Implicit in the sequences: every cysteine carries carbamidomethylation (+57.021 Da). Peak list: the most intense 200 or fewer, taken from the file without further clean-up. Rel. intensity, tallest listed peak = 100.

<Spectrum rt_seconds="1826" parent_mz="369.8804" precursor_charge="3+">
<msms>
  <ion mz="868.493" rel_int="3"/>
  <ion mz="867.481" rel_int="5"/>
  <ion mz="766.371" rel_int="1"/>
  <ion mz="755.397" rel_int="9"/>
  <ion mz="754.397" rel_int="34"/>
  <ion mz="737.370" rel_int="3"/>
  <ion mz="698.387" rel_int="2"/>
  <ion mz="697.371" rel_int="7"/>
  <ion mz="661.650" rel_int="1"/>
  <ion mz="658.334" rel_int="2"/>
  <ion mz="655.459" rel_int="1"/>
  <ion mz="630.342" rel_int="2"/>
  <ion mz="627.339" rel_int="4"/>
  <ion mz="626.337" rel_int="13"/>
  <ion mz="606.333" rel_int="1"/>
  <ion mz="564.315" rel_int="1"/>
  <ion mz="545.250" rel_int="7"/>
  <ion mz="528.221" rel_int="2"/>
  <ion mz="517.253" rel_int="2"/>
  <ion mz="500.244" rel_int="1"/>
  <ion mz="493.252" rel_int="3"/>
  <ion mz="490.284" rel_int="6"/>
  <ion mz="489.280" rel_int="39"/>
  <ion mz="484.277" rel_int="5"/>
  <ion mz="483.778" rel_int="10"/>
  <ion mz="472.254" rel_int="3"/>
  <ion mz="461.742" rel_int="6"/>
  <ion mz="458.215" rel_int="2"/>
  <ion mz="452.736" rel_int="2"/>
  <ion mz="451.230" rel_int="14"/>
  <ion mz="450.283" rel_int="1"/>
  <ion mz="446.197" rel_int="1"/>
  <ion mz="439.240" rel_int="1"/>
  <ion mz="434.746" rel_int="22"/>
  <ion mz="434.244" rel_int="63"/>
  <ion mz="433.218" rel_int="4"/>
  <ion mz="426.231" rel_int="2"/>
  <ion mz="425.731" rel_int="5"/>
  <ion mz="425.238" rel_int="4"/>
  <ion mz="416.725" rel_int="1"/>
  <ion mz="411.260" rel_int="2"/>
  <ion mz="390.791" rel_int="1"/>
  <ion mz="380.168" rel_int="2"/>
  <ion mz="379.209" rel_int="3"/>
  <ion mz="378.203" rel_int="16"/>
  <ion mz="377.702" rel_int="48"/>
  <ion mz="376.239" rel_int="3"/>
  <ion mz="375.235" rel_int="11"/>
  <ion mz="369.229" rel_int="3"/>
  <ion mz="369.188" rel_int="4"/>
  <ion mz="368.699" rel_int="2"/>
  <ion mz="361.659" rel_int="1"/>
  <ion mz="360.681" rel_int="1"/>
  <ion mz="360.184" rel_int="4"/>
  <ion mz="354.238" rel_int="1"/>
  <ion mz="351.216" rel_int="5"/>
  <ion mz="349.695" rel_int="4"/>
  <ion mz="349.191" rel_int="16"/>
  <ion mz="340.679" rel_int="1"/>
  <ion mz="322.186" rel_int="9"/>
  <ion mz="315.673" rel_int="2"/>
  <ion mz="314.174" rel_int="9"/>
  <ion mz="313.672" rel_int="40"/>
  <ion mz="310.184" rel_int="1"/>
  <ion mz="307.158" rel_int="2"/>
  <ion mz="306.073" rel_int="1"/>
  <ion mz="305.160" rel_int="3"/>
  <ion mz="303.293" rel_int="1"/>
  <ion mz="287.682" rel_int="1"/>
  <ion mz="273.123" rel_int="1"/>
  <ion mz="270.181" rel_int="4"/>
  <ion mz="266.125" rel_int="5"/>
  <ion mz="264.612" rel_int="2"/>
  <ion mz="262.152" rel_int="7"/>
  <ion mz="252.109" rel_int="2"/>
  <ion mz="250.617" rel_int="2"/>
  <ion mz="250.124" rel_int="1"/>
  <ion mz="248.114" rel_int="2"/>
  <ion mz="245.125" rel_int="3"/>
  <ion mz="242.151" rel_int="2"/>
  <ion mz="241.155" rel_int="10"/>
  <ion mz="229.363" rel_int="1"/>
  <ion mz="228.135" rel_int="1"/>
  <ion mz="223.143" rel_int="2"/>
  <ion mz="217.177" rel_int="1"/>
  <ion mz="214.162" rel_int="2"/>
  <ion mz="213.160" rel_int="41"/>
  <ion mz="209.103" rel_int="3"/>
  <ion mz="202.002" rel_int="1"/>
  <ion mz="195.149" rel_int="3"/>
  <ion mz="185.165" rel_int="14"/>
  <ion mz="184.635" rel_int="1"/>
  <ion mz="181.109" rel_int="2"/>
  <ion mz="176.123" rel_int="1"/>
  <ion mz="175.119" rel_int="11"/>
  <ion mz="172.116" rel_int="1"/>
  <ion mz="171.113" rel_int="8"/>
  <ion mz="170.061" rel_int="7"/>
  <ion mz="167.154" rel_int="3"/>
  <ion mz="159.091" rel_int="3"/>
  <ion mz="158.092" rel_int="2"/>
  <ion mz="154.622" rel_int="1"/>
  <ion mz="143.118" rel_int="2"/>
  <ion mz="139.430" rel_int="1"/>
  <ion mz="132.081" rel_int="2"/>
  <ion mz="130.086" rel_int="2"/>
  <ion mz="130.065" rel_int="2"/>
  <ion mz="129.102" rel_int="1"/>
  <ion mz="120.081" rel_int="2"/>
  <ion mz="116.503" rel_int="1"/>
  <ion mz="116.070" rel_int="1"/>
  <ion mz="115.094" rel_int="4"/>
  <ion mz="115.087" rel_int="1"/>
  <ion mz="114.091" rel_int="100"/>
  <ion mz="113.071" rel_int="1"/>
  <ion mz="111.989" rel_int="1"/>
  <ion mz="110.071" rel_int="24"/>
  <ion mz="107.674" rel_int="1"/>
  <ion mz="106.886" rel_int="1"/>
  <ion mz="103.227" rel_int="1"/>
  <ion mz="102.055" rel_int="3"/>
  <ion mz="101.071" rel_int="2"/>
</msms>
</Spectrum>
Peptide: [Acetyl]-VVLGAHNLSR
Confidence: very strong, 99%
Other contenders: none
Modified residues: acetylation on the N-terminus; Intensity explained: 80%; Bonds covered: 9 of 9; Taxon: Homo sapiens; Observed mass: 1106.619 Da
Peak assignments:
imm(H): 110.07
a1: 114.09
a1 iso1: 115.09
LG-CO internal: 143.12
y1-NH3: 158.09
LG internal: 171.11
LG internal iso1: 172.12
y1: 175.12
y1 iso1: 176.12
AH-CO internal: 181.11
AH internal: 209.10
a2: 213.16
a2 iso1: 214.16
b2-H2O: 223.14
NL internal: 228.14
b2: 241.16
LGA internal: 242.15
y2-NH3: 245.13
HN internal: 252.11
y2: 262.15
GAH internal: 266.13
VLG internal: 270.18
y5-NH3++: 305.16
b6++: 310.18
y5++: 313.67
y5++ iso1: 314.17
y6-NH3++: 340.68
y6++: 349.19
y6++ iso1: 349.70
b3: 354.24
y3: 375.24
y3 iso1: 376.24
y7++: 377.70
y7++ iso1: 378.20
LGAH internal: 379.21
GAHN internal: 380.17
b4: 411.26
y8-H2O++: 425.24
y8-NH3++: 425.73
y8-NH3++ iso1: 426.23
y8++: 434.24
y8++ iso1: 434.75
y4-NH3: 472.25
y9++: 483.78
y9++ iso1: 484.28
y4: 489.28
y4 iso1: 490.28
y5: 626.34
y5 iso1: 627.34
y6: 697.37
y7-NH3: 737.37
y7: 754.40
y7 iso1: 755.40
y8: 867.48
y8 iso1: 868.49

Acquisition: The sample originates from Homo sapiens. Proteolytic enzyme: trypsin. The fragments were produced by HCD.